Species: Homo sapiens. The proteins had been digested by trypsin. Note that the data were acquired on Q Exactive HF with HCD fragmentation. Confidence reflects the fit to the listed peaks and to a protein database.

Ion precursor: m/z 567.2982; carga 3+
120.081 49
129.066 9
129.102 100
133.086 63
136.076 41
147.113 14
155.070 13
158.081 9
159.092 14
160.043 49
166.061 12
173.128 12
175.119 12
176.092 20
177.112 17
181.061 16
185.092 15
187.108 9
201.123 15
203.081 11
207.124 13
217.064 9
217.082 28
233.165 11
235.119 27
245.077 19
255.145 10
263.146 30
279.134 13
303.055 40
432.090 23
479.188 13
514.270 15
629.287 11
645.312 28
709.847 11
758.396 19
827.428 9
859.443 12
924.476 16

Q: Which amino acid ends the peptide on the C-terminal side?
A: Arginine (R).

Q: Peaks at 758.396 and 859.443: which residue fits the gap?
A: The separation is 101.047, consistent with threonine (T) at residue mass 101.048.

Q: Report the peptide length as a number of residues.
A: 14 residues long.

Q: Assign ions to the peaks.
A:
175.119,y(1)
514.270,y(4)
645.312,y(5)
758.396,y(6)
859.443,y(7)
245.077,b(2)
629.287,b(5)
255.145,y(2)-NH3
924.476,b(8)-H2O
217.082,a(2)

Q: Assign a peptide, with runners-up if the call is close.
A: {"DEVERVITIMQNPR": "confident"}

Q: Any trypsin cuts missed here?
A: Uncut after R5; total 1.

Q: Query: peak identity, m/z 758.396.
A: The peak at m/z 758.396 is y(6): the last 6 residues (IMQNPR), charge 1+.

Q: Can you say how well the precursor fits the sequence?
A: The theoretical value, m/z 567.2980, yields a relative error of +0.3 ppm.

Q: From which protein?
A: Small ribosomal subunit protein uS13 (RPS18, P62269), residues 62 to 75.